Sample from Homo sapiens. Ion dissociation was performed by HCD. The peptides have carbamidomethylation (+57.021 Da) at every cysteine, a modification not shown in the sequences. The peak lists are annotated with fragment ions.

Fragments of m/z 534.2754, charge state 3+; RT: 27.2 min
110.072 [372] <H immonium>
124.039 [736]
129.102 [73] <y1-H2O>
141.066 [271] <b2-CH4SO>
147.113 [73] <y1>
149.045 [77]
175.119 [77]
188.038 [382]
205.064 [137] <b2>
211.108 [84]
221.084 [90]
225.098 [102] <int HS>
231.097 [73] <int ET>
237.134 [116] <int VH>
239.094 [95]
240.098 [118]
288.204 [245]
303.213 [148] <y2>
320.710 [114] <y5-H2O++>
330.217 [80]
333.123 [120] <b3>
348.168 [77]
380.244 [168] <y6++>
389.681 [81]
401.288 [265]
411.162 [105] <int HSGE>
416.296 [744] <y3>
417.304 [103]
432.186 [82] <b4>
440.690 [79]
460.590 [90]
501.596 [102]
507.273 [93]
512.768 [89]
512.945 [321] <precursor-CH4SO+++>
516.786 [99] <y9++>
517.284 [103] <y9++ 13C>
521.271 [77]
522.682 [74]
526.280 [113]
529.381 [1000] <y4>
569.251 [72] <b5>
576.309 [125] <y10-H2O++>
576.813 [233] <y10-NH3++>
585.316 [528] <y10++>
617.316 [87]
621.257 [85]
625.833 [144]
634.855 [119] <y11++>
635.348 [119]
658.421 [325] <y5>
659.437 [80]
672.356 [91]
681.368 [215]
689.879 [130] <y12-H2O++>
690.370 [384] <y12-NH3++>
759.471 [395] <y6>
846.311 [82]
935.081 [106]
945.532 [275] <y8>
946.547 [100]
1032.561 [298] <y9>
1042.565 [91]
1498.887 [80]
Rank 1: GM[Oxidation]QVHSGETEILRK
Confidence: 99%
Theoretical neutral mass: 1599.8039 Da
Precursor mass error: +0.3 ppm
Share of listed intensity explained: 61%
Backbone bonds with an ion: 11 of 13
Observed mass: 1599.804 Da